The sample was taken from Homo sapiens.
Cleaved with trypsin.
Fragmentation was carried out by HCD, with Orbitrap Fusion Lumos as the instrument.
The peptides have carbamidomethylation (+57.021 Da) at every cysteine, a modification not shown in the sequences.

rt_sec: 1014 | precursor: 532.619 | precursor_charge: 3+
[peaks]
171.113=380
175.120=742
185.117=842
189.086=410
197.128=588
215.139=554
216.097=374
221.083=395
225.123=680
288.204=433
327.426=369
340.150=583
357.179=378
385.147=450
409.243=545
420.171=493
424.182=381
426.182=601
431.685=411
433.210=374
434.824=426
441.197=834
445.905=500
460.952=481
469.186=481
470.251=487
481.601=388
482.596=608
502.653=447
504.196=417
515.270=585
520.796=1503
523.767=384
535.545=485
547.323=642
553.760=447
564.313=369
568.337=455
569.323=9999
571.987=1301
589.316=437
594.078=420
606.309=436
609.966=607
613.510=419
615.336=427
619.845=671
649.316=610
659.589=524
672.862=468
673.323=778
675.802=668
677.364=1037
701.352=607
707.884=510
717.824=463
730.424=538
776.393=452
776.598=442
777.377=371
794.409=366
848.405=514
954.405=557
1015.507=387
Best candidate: ELDTPPNVEK(gg)ALR
Certainty: 99%
Modified residues: a diglycine remnant of ubiquitin on K10
Molecular formula: C68H114N20O24
Calculated monoisotopic mass: 1594.8315 Da
Intensity explained: 41%
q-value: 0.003
Source protein: Plexin-A3 (PLXNA3, P51805)
Location: 1319-1331
Order taken from the database: E1-L2, P6-V8, E9-A11
Peaks accounted for: 569.32 y9++, 520.80 y8++, 677.36 y11++, 441.20 b4-H2O, 175.12 y1, 225.12 b2-H2O, 619.85 y10++, 340.15 b3-H2O, 215.14 a2, 730.42 y5, 848.41 b8-H2O, 288.20 y2